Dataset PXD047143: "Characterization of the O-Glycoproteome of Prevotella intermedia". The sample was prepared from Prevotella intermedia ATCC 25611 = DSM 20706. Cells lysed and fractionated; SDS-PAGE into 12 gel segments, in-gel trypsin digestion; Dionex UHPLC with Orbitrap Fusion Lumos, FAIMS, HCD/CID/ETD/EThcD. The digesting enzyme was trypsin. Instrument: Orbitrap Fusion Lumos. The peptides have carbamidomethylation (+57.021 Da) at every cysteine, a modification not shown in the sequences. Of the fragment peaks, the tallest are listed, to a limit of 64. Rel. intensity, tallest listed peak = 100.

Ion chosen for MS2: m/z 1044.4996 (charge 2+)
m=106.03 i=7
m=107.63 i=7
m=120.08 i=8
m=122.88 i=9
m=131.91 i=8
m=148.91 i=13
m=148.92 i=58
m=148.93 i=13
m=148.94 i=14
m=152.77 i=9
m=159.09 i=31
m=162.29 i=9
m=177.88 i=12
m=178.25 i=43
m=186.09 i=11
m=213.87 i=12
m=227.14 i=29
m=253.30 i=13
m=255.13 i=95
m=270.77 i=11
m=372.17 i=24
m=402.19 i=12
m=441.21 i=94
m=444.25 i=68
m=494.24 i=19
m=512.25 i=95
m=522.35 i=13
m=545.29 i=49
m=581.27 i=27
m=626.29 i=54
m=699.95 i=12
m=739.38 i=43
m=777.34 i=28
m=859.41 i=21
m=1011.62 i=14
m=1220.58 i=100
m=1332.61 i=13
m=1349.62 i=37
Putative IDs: {"(+26)-IDWANIEPTYNAETPAEK": 0.90}
PTMs: an acetaldehyde adduct on the N-terminus
Monoisotopic mass: 2086.9848 Da
Error: -0.0 ppm
Cleavages seen: 9 of 17
Order not shown by the fragments: I1-D2, P8-Y10, N11-E13, P15-K18
Labelled peaks: 1220.58 y11+, 255.13 b2+, 512.25 b4+, 441.21 b3+, 444.25 y4+, 626.29 b5+, 545.29 y5+, 739.38 b6+, 1349.62 y12+, 159.09 immonium W, 227.14 a2+, 372.17 int WAN, 859.41 y8+, 494.24 b4-H2O+, 186.09 int AN